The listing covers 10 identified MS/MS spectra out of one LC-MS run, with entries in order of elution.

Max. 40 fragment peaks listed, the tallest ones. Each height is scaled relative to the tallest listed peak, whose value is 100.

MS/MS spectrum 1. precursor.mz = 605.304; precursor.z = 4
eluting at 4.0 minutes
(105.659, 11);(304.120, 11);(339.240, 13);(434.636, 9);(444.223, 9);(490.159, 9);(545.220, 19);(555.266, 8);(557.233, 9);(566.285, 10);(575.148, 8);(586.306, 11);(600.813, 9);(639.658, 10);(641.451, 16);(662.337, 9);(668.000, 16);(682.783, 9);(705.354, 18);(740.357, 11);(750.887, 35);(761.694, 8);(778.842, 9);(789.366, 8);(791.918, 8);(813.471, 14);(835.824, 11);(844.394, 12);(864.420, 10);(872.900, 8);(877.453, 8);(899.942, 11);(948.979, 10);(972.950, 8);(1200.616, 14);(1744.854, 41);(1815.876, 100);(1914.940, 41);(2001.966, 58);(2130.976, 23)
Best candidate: VTSESVAEDGDKEEEGDRKPIK
Chance of being right: 90%
Modifications: none
Intensity explained: 61%
Taxon: Plasmodium berghei
Order not shown by the fragments: V1-T2, E8-D9, G10-K12, E13-D17, R18-K22
Interpreted peaks: 1815.88 -> y16, 2001.97 -> y18, 1914.94 -> y17, 1744.85 -> y15, 750.89 -> y13²⁺, 2130.98 -> y19, 668.00 -> y18³⁺, 641.45 -> y5, 1200.62 -> y10, 339.24 -> y3-H2O, 899.94 -> y16-NH3²⁺, 948.98 -> y17-H2O²⁺, 864.42 -> y15-NH3²⁺, 600.81 -> y10²⁺, 555.27 -> y20⁴⁺

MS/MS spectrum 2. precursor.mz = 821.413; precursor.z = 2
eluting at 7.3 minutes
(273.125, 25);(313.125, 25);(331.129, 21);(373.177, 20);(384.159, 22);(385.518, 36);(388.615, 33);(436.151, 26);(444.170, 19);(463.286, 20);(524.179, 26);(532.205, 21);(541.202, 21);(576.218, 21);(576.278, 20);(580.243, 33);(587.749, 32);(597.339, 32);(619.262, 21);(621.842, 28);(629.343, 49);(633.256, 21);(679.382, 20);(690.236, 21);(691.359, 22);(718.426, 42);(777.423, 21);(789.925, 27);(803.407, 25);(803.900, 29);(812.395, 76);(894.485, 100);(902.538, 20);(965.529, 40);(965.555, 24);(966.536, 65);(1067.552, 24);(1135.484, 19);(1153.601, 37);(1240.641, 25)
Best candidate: AGDGTSSTALM(+15.99)TATITK
Chance of being right: 90%
Modifications: oxidation on M11
Intensity explained: 25%
Taxon: Plasmodium berghei
Order not shown by the fragments: A1-T5, L10-K17
Interpreted peaks: 894.49 -> y8, 812.40 -> precursor-H2O²⁺, 965.53 -> y9, 1153.60 -> y11, 1240.64 -> y12, 576.22 -> b7

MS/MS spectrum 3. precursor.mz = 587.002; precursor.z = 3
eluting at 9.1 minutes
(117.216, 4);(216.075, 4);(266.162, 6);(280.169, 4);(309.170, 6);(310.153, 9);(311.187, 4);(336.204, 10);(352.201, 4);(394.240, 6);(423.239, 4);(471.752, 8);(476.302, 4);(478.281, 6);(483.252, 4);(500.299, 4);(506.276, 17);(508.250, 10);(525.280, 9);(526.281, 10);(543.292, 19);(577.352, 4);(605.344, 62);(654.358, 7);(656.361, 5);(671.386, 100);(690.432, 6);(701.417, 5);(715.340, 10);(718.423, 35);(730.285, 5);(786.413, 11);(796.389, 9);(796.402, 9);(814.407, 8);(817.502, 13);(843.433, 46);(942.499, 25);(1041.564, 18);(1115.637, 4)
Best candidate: HATPVVLVVGDPGRVDK
Chance of being right: 99%
Modifications: none
Intensity explained: 70%
Taxon: Plasmodium berghei
Order not shown by the fragments: H1-T3, P4-V5, P12-K17
Interpreted peaks: 671.39 -> y6, 605.34 -> b6, 843.43 -> y8, 718.42 -> b7, 942.50 -> y9, 1041.56 -> y10, 506.28 -> b5, 817.50 -> b8, 786.41 -> y7, 310.15 -> b3, 525.28 -> int. PGRVD, 471.75 -> y9²⁺, 654.36 -> y6-NH3, 690.43 -> a7, 478.28 -> b10-H2O²⁺

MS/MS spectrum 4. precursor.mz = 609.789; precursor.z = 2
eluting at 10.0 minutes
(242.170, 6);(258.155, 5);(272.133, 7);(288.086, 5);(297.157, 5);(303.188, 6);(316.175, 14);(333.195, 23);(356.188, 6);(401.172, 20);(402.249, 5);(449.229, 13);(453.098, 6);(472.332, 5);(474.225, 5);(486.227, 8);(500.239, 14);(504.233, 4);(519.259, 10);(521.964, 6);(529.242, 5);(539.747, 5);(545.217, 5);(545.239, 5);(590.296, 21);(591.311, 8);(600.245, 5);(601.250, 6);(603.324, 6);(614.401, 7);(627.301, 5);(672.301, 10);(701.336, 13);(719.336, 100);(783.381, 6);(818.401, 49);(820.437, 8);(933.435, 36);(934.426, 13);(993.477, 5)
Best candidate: GDLDVEAADWK
Chance of being right: 99%
Modifications: none
Intensity explained: 58%
Order not shown by the fragments: G1-L3, A8-D9, W10-K11
Interpreted peaks: 719.34 -> y6, 818.40 -> y7, 933.44 -> y8, 333.20 -> y2, 590.30 -> y5, 401.17 -> b4, 500.24 -> b5, 701.34 -> y6-H2O, 519.26 -> y4

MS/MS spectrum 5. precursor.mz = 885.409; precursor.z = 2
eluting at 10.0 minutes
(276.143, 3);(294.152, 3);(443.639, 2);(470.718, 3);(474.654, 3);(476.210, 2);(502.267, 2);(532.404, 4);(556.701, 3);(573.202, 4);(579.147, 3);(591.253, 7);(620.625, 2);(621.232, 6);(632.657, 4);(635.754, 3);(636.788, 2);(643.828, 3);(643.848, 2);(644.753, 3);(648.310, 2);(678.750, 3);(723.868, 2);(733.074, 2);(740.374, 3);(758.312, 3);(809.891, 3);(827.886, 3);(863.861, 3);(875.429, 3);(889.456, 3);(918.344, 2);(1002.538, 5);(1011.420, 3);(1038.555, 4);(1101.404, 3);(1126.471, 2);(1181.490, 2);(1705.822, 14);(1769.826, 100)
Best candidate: (-17.03)-QAEDGHFLENGPVVM(+15.99)K
Chance of being right: 90%
Modifications: cyclisation to pyroglutamate on the N-terminus and oxidation on M15
Intensity explained: 56%
Order not shown by the fragments: Q1-H6, E9-G11, P12-V14, M15-K16
Interpreted peaks: 1769.83 -> precursor, 591.25 -> b11²⁺, 621.23 -> b6, 1002.54 -> y9, 294.15 -> y2, 889.46 -> y8, 276.14 -> y2-H2O, 1181.49 -> b11

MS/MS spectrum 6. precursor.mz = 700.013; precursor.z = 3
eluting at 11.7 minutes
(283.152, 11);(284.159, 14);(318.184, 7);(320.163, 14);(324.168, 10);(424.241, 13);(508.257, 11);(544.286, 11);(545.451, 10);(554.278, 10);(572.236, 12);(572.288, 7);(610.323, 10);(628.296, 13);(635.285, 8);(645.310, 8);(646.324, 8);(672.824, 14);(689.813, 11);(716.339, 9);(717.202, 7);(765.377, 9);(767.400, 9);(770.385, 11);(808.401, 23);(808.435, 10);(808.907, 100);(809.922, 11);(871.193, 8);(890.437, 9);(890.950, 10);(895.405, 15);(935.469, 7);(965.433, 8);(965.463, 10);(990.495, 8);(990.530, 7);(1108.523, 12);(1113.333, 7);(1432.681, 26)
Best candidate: ATFYALSHVVNSYHMTTR
Chance of being right: 90%
Modifications: none
Intensity explained: 24%
Order not shown by the fragments: A1-F3, A5-L6, H8-V9, V10-N11, S12-Y13, M15-R18
Interpreted peaks: 808.40 -> y14²⁺, 895.41 -> y7, 672.82 -> y11²⁺, 320.16 -> b3, 1108.52 -> y9, 508.26 -> y4, 324.17 -> int. SHV, 716.34 -> y12²⁺, 645.31 -> y5, 990.50 -> b9

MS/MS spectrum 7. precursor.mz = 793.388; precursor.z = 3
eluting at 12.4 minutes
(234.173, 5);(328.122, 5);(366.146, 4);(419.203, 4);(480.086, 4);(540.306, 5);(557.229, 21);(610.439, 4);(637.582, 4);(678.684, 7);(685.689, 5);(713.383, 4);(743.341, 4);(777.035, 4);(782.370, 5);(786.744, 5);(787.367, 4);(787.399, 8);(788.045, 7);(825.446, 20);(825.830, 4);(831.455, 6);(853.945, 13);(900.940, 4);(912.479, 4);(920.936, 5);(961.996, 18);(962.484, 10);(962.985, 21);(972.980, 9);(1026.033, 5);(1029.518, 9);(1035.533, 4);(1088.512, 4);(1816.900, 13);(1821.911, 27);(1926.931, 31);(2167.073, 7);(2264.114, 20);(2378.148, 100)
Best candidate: DPDQTDGPGLAYLSSHIAHVER
Chance of being right: 90%
Modifications: none
Intensity explained: 48%
Order not shown by the fragments: D1-D3, P8-L13, S14-R22
Interpreted peaks: 2378.15 -> precursor, 1821.91 -> y17, 557.23 -> b5, 825.45 -> y15²⁺, 962.00 -> y18²⁺, 853.95 -> y16²⁺, 1026.03 -> y19²⁺, 1035.53 -> y9, 787.37 -> precursor-H2O³⁺

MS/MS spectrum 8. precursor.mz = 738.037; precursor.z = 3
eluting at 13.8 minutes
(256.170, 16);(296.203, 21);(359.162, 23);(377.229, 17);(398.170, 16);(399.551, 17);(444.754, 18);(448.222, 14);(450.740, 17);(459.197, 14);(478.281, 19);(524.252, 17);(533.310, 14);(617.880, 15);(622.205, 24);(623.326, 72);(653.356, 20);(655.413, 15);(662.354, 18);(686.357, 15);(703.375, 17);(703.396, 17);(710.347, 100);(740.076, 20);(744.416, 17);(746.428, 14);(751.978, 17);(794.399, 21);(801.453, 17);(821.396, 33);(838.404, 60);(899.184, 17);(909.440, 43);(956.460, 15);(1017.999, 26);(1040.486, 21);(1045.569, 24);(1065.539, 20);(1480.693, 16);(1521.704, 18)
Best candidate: AALGYNILTQEEAQSVYDAR
Chance of being right: 90%
Modifications: none
Intensity explained: 40%
Order not shown by the fragments: A1-L3, G4-I7, L8-Q10, Y17-R20
Interpreted peaks: 710.35 -> y6, 623.33 -> y5, 838.40 -> y7, 909.44 -> y8, 1045.57 -> b10, 703.38 -> b7, 524.25 -> y4, 256.17 -> b3, 686.36 -> b7-NH3, 448.22 -> int. LGYN

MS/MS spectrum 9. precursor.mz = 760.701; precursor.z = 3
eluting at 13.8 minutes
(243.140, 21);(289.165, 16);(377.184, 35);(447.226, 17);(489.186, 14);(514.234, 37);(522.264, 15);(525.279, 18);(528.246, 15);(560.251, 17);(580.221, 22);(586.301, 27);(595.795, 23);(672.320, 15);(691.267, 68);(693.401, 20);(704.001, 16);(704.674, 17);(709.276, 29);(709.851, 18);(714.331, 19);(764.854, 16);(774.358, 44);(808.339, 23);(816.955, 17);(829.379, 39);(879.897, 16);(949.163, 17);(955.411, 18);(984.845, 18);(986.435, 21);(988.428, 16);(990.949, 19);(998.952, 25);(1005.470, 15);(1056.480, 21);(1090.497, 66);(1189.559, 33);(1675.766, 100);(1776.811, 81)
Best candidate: GILGYTEEEVVSQDFVHDSR
Chance of being right: 90%
Modifications: none
Intensity explained: 46%
Taxon: Plasmodium berghei
Order not shown by the fragments: G1-I2, G4-Y5, E7-V10, S12-V16, D18-R20
Interpreted peaks: 1675.77 -> y14, 1776.81 -> y15, 1090.50 -> y9, 829.38 -> y14-H2O²⁺, 514.23 -> y4, 377.18 -> y3, 1189.56 -> y10, 998.95 -> y17²⁺, 986.44 -> y8-NH3, 704.00 -> y18³⁺, 879.90 -> y15-H2O²⁺, 764.85 -> y13-H2O²⁺, 489.19 -> int. TEEE

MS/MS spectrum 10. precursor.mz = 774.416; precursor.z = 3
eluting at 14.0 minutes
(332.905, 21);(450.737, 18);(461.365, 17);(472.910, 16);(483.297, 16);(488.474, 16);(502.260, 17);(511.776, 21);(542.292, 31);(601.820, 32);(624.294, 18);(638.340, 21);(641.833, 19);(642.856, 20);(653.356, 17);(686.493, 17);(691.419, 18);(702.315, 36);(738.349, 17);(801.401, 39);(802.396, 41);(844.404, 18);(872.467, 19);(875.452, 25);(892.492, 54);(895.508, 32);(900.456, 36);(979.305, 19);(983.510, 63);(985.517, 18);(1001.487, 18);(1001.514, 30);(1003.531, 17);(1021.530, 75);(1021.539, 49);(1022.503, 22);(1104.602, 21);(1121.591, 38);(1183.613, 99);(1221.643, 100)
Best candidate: M(+15.99)RPSVDVVTVTVENSQGFLVK
Chance of being right: 90%
Modifications: oxidation on M1
Intensity explained: 54%
Order not shown by the fragments: M1-D6, T11-V12, N14-S15, Q16-K21
Interpreted peaks: 1221.64 -> y11, 1183.61 -> b11-H2O, 1021.53 -> y9, 983.51 -> b9-H2O, 892.49 -> y8, 801.40 -> b7, 900.46 -> b8, 702.32 -> b6, 1001.51 -> b9, 875.45 -> y8-NH3, 872.47 -> a8, 641.83 -> b12-H2O²⁺, 691.42 -> y6, 450.74 -> b8²⁺, 502.26 -> y9-H2O²⁺, 1003.53 -> y9-H2O

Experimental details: enzyme=trypsin.